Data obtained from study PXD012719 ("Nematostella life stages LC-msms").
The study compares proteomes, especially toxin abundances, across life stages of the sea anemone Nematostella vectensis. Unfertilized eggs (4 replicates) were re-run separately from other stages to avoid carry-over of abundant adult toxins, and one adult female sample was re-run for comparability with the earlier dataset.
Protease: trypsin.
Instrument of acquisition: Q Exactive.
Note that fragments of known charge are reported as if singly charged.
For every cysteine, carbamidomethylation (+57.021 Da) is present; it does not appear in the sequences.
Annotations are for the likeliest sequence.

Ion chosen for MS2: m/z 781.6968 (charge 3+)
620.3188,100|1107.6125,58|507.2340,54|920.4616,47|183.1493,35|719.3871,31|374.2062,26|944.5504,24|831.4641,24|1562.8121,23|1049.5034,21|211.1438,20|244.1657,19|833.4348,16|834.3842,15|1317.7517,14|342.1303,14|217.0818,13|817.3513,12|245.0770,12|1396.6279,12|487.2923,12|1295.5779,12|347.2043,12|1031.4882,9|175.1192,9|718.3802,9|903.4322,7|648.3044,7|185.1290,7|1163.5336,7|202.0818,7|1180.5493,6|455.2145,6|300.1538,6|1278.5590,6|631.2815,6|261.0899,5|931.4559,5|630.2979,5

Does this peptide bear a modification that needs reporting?
None to report.

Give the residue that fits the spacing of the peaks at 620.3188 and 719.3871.
The interval measures 99.0683 and matches valine (V), residue mass 99.0684.

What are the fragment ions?
175.1192 → y1 +R
347.2043 → y3 +TA
507.2340 → y4 +C
620.3188 → y5 +L
719.3871 → y6 +V
833.4348 → y7 +N
920.4616 → y8 +S
1049.5034 → y9 +E
1180.5493 → y10 +M
1295.5779 → y11 +D
1396.6279 → y12 +T
185.1290 → b2 +LA
300.1538 → b3 +D
648.3044 → b6 +SFN
834.3842 → b7 +W
1163.5336 → b10 +LTD
903.4322 → y8-NH3
1278.5590 → y11-NH3
630.2979 → b6-H2O
631.2815 → b6-NH3
817.3513 → b7-NH3
1031.4882 → b9-NH3
202.0818 → SN internal
217.0818 → TD internal
261.0899 → ME internal

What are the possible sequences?
1. LADSFNWLTDMESNVLCTAR | 0.99

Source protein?
Class II aldolase/adducin N-terminal domain-containing protein (NEMVEDRAFT_v1g204900, A7S0I0), residues 239 to 258.

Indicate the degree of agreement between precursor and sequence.
Referenced to the computed m/z of 781.6963, the error is +0.6 ppm.

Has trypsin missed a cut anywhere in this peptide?
No site was missed.

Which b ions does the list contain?
b2, b3, b6, b7 and b10.